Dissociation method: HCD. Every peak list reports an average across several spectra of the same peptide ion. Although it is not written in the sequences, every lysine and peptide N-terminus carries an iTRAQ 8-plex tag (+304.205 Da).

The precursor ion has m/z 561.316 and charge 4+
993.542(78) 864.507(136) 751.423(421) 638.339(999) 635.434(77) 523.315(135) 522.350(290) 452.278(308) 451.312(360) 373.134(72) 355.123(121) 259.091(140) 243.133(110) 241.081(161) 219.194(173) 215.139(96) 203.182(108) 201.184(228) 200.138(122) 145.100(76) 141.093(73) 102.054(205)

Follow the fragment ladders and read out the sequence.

Precursor: m/z 561.316; charge: 4+; neutral mass: 2241.235 Da.

Take water plus a proton (19.018) as the start and read the y series from the C-terminus:
y1 451.312: +432.294 = K(+304.21)
y2 522.350: +71.038 = A
y3 635.434: +113.084 = L/I
Spacing between the final y ion and MH+: 1606.81 = unidentified residues

The b ions, taken from the N-terminus, build up from a proton (1.007):
b1 452.278: +451.271 = F with the terminal +304.21
b2 523.315: +71.037 = A
b3 638.339: +115.024 = D
b4 751.423: +113.084 = L/I
b5 864.507: +113.084 = L/I
b6 993.542: +129.035 = E

Given the precursor mass, the b ion at 993.542 and the y ion at 635.434 break bonds that are 614.27 apart: unidentified residues

These steps get as far as FADLLE<614.27>LAK, leaving the gaps open. Any L could be I.

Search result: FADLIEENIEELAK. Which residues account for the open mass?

614.27 Da is ENIEE, whose residues add up to 614.255.
Total: 2241.235 Da calculated, 2241.235 Da from the precursor.

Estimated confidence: near certain
Assigned peaks:
| m/z | ion |
|---|---|
| 102.054 | immonium E |
| 215.139 | int(IE-CO) |
| 241.081 | int(EE-H2O) |
| 243.133 | int(IE) |
| 259.091 | int(EE) |
| 355.123 | int(EEN-H2O) |
| 373.134 | int(EEN) |
| 451.312 | y1 |
| 452.278 | b1 |
| 522.350 | y2 |
| 523.315 | b2 |
| 635.434 | y3 |
| 638.339 | b3 |
| 751.423 | b4 |
| 864.507 | b5 |
| 993.542 | b6 |